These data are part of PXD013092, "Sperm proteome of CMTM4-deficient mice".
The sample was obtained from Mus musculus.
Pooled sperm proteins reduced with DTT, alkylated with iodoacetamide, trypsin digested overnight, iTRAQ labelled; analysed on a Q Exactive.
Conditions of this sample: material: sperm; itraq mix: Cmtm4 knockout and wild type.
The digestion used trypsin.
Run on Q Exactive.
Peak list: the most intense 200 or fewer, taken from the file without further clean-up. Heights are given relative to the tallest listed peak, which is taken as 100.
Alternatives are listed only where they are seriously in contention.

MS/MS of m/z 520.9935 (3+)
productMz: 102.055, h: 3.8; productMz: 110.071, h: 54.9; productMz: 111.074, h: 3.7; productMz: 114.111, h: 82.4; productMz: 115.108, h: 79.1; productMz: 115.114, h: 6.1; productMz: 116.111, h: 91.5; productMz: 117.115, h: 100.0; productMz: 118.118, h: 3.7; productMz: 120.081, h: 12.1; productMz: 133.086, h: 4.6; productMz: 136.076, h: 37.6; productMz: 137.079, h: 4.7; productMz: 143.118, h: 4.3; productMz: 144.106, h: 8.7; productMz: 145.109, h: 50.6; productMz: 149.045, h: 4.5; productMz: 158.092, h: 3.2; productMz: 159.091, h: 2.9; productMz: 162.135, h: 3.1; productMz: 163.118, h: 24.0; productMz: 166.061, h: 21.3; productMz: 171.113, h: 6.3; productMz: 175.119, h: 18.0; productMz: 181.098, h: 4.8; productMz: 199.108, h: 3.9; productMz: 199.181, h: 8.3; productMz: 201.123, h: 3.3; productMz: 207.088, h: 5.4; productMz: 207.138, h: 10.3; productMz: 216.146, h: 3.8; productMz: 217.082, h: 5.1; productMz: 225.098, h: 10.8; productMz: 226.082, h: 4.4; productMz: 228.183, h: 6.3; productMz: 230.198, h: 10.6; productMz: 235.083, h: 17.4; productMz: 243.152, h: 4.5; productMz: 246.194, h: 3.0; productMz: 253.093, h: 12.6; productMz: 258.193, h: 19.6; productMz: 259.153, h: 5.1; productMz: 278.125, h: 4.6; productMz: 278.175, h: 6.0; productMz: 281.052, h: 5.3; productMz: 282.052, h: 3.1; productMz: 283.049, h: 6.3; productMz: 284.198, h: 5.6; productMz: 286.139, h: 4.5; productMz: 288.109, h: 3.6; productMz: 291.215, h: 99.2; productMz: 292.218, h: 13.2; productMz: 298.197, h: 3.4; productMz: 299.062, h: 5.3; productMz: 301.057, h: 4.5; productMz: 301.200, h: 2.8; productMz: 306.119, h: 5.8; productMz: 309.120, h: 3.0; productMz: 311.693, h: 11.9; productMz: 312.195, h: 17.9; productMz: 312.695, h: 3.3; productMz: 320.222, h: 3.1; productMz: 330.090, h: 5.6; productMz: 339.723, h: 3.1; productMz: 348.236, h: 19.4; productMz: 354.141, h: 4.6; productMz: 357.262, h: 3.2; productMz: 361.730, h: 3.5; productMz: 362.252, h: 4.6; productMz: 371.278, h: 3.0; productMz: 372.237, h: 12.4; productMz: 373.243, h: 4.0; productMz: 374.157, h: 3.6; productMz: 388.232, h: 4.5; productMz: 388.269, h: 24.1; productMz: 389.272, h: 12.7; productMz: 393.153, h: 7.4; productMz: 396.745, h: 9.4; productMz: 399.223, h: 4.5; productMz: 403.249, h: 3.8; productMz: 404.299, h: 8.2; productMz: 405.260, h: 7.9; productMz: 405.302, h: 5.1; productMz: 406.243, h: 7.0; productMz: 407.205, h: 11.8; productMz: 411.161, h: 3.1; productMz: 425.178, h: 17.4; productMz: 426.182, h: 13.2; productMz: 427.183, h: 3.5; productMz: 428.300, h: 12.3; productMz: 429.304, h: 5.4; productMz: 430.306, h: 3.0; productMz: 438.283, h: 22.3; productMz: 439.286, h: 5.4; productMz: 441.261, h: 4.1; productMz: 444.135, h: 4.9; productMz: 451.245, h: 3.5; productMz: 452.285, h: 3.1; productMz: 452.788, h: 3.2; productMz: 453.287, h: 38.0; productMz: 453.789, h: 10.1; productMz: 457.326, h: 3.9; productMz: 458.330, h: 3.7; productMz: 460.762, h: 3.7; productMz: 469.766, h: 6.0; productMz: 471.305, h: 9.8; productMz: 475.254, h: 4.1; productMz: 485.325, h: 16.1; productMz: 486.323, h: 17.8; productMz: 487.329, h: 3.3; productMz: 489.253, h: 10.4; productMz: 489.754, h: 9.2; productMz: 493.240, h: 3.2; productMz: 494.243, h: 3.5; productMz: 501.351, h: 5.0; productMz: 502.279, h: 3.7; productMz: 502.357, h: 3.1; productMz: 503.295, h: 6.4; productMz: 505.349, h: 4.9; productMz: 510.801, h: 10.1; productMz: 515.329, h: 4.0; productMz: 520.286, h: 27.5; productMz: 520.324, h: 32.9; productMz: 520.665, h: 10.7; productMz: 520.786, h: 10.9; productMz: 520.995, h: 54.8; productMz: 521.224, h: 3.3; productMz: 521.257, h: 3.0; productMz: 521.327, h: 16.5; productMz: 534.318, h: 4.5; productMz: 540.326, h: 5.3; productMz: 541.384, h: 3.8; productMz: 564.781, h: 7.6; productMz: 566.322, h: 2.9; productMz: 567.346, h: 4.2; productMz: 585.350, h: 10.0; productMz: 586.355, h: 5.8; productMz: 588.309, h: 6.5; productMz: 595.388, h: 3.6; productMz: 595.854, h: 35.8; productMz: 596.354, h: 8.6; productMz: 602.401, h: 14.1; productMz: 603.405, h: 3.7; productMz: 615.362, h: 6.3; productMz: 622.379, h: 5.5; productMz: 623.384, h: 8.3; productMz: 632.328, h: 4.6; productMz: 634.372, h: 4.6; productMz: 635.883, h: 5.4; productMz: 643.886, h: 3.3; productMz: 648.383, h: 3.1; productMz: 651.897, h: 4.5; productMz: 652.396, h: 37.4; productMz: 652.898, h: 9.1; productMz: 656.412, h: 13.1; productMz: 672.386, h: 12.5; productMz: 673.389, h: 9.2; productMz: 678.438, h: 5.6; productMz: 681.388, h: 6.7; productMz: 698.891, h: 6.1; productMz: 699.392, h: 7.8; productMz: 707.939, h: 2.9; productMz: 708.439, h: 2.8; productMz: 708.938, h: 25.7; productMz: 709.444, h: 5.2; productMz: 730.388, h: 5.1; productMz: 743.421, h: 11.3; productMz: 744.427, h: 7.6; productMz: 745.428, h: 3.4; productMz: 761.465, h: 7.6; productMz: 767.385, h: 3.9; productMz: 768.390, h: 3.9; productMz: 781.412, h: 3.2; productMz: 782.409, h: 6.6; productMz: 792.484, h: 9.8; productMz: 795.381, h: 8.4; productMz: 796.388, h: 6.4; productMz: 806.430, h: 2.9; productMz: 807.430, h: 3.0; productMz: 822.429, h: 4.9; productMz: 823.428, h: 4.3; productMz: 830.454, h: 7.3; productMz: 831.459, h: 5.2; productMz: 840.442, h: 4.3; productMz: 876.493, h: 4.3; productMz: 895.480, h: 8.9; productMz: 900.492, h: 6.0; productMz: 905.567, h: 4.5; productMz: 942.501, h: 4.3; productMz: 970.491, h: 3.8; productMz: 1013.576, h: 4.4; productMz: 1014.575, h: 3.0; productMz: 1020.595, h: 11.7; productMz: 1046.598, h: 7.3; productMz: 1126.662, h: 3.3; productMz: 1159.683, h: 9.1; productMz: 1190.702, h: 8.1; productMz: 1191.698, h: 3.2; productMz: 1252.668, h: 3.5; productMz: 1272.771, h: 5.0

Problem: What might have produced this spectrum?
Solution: [iTRAQ4plex]-IIGIDINK[iTRAQ4plex]DK[iTRAQ4plex] 0.99

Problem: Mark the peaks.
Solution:
114.111  reporter
115.108  reporter
115.114  reporter
116.111  reporter
117.115  reporter
118.118  reporter iso1
145.109  whole tag
230.198  a1
258.193  b1
284.198  IGI internal
286.139  GID internal
291.215  y1
292.218  y1 iso1
339.723  y3++
371.278  b2
388.232  y2-H2O
396.745  y4++
399.223  IGID internal
406.243  y2
428.300  b3
429.304  b3 iso1
430.306  b3 iso2
453.287  y5++
453.789  y5++ iso1
502.279  NK[iTRAQ4plex]D internal
510.801  y6++
520.995  p+++
521.327  p+++ iso1
541.384  b4
567.346  y7++
595.854  y8++
596.354  y8++ iso1
615.362  DINK[iTRAQ4plex] internal
635.883  b9++
643.886  y9-NH3++
652.396  y9++
652.898  y9++ iso1
656.412  b5
678.438  y3
792.484  y4
905.567  y5
1020.595  y6
1190.702  y8
1191.698  y8 iso1